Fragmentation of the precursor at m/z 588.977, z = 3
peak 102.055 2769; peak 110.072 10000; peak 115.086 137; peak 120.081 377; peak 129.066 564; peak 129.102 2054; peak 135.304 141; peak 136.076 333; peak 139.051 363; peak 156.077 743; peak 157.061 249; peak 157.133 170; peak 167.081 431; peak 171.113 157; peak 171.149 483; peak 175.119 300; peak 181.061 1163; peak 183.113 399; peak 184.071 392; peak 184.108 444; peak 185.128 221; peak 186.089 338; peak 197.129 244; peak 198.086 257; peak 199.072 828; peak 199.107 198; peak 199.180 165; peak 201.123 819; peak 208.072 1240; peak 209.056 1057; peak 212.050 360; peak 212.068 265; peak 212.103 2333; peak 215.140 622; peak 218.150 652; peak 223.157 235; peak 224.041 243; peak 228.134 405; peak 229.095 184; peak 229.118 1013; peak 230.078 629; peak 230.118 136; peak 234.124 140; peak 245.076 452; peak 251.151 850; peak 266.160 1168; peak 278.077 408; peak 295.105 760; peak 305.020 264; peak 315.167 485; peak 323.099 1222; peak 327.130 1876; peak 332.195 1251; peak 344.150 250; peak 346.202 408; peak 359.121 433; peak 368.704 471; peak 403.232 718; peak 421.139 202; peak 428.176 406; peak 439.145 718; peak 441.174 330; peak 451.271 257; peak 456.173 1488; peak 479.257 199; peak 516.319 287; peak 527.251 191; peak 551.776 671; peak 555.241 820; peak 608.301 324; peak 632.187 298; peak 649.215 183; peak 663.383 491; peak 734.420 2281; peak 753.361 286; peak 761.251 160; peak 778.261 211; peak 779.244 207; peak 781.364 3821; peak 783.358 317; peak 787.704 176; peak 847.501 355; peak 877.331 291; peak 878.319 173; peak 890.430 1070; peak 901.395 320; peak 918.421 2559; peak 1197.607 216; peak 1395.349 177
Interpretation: RFYEANHIAFLANAK
Est. probability: 99%
Cleavages seen: 9 of 14
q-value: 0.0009
Protein match: Aryl-phospho-beta-D-glucosidase BglC (bglC, P42403)
Protein positions: 193-207
Observed mass: 1763.909 Da
Order taken from the database: R1-Y3, E4-N6, A14-K15
Ions assigned: 102.06: Imm-E | 110.07: Imm-H | 120.08: Imm-F | 129.10: y1-H2O | 136.08: Imm-Y | 201.12: y2-NH3 | 218.15: y2 | 234.12: b3^2 | 315.17: y3-NH3 | 332.20: y3 | 403.23: y4 | 516.32: y5 | 551.78: b9^2 | 663.38: y6 | 734.42: y7 | 781.36: b6 | 847.50: y8 | 890.43: a7 | 901.40: b7-NH3 | 918.42: b7

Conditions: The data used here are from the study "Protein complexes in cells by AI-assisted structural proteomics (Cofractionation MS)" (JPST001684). Organism of origin: Bacillus subtilis subsp. subtilis str. 168. Sample conditions: strain: 168. The peptides result from digestion with trypsin. MS/MS acquired on Q Exactive.